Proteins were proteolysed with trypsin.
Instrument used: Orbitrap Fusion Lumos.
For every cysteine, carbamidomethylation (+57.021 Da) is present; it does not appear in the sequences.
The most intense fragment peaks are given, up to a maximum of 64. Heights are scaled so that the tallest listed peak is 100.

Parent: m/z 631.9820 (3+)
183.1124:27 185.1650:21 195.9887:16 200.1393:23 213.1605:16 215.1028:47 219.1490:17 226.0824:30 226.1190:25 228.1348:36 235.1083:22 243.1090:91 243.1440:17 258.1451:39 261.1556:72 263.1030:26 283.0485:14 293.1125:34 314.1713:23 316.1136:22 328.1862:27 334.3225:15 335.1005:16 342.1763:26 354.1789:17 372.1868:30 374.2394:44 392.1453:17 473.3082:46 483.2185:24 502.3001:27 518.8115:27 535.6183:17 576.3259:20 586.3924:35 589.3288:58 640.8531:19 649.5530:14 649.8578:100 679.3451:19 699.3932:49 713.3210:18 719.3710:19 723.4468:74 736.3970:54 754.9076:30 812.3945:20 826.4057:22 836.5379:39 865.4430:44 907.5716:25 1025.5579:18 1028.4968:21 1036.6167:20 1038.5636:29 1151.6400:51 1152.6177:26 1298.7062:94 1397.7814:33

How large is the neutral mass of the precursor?
Applying (m/z − 1.00728) × 3 yields 1892.924 Da.

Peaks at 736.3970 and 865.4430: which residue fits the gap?
The spacing of 129.0460 matches glutamate (E), whose residue mass is 129.0426.

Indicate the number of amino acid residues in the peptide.
Peptide length = 15 residues.

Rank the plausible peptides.
VDVLYEFYEFSNQLK
Reliability: 98%

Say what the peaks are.
m/z 215.1028: b2
m/z 243.1440: y4-NH3++
m/z 314.1713: b3
m/z 502.3001: y4
m/z 589.3288: y5
m/z 719.3710: b6
m/z 736.3970: y6
m/z 865.4430: y7
m/z 1028.4968: y8

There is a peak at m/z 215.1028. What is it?
Peak m/z 215.1028 -> b2: the first 2 residues (VD), charge 1+.

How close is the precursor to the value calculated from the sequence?
The computed m/z is 631.9805; the error is therefore +2.4 ppm.